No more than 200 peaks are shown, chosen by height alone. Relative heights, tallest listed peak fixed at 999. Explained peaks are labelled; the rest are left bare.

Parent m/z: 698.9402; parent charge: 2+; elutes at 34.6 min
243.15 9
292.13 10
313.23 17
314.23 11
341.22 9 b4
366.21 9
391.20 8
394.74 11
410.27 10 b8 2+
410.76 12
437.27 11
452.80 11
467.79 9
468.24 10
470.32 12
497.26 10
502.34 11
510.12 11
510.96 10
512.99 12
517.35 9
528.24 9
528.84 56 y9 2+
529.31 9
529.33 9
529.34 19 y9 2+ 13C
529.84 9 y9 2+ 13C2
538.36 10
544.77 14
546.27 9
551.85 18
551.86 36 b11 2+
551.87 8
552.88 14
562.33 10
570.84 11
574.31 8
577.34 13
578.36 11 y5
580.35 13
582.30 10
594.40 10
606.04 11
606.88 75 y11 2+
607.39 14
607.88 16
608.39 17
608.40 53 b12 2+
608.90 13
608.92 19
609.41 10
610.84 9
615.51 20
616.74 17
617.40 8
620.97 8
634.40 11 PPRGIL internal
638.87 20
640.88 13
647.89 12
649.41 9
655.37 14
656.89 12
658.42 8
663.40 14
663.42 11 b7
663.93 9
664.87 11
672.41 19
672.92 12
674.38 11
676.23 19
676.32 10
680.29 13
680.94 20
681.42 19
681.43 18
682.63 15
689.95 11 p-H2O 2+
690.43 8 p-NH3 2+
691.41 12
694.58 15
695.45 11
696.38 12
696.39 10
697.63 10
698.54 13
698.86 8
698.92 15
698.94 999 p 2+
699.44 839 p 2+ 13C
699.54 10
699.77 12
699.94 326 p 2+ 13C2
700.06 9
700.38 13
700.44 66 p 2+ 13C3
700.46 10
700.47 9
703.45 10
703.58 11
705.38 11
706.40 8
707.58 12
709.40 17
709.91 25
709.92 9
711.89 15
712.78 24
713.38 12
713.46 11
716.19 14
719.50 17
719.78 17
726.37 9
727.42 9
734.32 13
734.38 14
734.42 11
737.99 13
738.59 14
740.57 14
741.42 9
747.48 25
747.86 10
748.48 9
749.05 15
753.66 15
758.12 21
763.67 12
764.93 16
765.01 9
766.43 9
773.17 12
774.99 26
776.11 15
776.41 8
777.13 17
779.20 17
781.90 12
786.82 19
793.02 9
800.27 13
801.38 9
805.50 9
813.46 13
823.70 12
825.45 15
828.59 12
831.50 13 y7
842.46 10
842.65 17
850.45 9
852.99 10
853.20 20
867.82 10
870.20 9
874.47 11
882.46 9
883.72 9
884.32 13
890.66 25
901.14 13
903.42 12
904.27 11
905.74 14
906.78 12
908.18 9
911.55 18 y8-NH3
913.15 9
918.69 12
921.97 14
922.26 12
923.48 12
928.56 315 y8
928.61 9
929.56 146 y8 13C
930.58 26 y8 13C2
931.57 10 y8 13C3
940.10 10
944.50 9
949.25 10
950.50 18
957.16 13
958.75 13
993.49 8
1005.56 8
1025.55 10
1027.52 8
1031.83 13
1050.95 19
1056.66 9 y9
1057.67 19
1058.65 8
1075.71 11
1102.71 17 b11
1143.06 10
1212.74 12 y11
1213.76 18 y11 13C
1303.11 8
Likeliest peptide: AIGVKPPRGILLY
Posterior probability: 99%
Chemical formula: C67H113N17O15
Calculated mass: 1395.8602 Da
Error: +4.0 ppm
Backbone bonds with an ion: 8 of 12
Protein: Transitional endoplasmic reticulum ATPase (Vcp, Q01853)
Position in protein: 232-244
Observed mass: 1395.866 Da

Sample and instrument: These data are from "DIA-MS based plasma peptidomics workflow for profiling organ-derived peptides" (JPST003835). Origin (species): Mus musculus. Recorded for this sample: material: liver; extract: endogenous peptide extract. The peptides under study were measured in the absence of a protease digestion step. Instrument | timsTOF HT.